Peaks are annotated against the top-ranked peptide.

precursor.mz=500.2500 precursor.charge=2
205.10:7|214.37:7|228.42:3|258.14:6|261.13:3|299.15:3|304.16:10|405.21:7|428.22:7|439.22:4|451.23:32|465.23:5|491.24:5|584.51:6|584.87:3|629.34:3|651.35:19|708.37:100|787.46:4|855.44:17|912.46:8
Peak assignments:
ion	m/z
y2	304.16
y3	451.23
y4	651.35
y5	708.37
y6	855.44
y6^2	428.22
y7	912.46
parent-H2O^2	491.24
internal GF	205.10
internal FGK(+72.02)	405.21
Rank 1: SGFGK(+72.02)FER, 0.75

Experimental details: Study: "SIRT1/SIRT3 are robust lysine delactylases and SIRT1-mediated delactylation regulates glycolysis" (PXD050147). Sample from Homo sapiens. Conditions of this sample: strain: HepG2; material: cells; health: hepatoblastoma; genotype: SIRT1 knockout; extract: lysine lactylation peptide enrichment (pan anti-Kla). Digest: trypsin. Instrument: Q Exactive HF (fragmentation by HCD).